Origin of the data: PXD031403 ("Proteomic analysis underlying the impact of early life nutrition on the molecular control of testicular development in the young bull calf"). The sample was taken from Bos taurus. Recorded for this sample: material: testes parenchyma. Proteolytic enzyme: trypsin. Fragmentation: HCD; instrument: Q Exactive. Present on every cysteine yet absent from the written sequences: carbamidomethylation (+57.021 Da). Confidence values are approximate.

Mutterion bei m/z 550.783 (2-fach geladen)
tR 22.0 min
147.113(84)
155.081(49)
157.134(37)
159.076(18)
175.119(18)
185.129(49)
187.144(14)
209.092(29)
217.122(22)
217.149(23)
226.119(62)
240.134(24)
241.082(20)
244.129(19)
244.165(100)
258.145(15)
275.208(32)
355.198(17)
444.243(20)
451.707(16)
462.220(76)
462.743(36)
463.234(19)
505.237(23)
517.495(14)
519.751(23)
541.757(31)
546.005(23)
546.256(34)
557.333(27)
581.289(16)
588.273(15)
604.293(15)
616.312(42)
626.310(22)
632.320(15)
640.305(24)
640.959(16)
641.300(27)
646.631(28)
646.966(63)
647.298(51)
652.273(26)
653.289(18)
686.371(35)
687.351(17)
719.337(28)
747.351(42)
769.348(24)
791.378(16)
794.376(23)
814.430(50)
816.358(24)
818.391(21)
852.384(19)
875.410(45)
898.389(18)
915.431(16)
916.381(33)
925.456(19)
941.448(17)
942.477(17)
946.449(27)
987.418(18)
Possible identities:
1) ASQQELAEPK, 0.99
Modified residues: none
Elemental formula: C46H77N13O18
Monoisotopic mass: 1099.5510 Da
Explained intensity: 23%
Bonds covered: 7 of 9
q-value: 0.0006
From protein: GAGE domain-containing protein (LOC100848555, A0A3Q1MN52)
Protein positions: 67-76
Organism: Bos taurus
Observed mass: 1099.551 Da
Specificity: one end was not made by the enzyme
Peaks accounted for: y1 (147.113) | b2 (159.076) | y2 (244.165) | y3-H2O (355.198) | y4 (444.243) | y8-H2O²⁺ (462.743) | y8-NH3²⁺ (463.234) | y5 (557.333) | y6 (686.371) | y7 (814.430) | y8-NH3 (925.456)